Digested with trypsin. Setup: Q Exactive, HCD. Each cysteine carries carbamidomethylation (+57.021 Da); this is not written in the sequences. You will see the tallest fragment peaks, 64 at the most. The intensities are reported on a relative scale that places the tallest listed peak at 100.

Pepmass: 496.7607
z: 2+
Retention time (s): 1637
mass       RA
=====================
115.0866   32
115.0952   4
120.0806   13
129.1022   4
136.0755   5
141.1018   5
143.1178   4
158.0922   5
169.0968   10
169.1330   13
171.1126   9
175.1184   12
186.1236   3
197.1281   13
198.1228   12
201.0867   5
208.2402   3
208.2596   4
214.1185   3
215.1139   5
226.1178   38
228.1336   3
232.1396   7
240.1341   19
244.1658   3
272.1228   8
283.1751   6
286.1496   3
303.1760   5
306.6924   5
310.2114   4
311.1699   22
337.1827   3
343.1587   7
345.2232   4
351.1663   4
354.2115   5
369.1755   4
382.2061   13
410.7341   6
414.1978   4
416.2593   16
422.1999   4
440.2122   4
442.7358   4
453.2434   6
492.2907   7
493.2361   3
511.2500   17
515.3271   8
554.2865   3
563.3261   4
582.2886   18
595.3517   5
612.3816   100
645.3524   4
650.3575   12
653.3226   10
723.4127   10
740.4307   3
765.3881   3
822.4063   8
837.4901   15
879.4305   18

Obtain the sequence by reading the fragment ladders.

The precursor ion at m/z 496.7607 carries charge 2+, so its neutral mass is 991.507 Da.

The y ions, taken from the C-terminus, build up from water plus a proton (19.018):
y1 175.1184: +156.1006 = R
y2 232.1396: +57.0212 = G
y3 345.2232: +113.0836 = L/I
y4 492.2907: +147.0675 = F
y5 563.3261: +71.0354 = A
y6 650.3575: +87.0314 = S
y7 765.3881: +115.0306 = D
y8 822.4063: +57.0182 = G
y9 879.4305: +57.0242 = G
Final y -> MH+: 113.08 = L/I

b-ion series, N-terminus onward, starting at 1.007 (a proton):
b2 171.1126: +170.1053 = a gap, perhaps A + V, or G + L/I
b3 228.1336: +57.0210 = G
b4 343.1587: +115.0251 = D

The peptide in the match is LGGDSAFIGR, at 991.509 Da by calculation. The steps do not tell L from I, so the letters chosen there are not shown by the ladders.

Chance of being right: 0.99
Fragment annotation: y9 at 879.4305; imm F at 120.0806; y1 at 175.1184; y6 at 650.3575; b2 at 171.1126; y8 at 822.4063; b4 at 343.1587; y2 at 232.1396; y4 at 492.2907; y2-NH3 at 215.1139; y1-NH3 at 158.0922; y5 at 563.3261; y9++ at 440.2122; a2 at 143.1178; y3 at 345.2232; y7 at 765.3881; b3 at 228.1336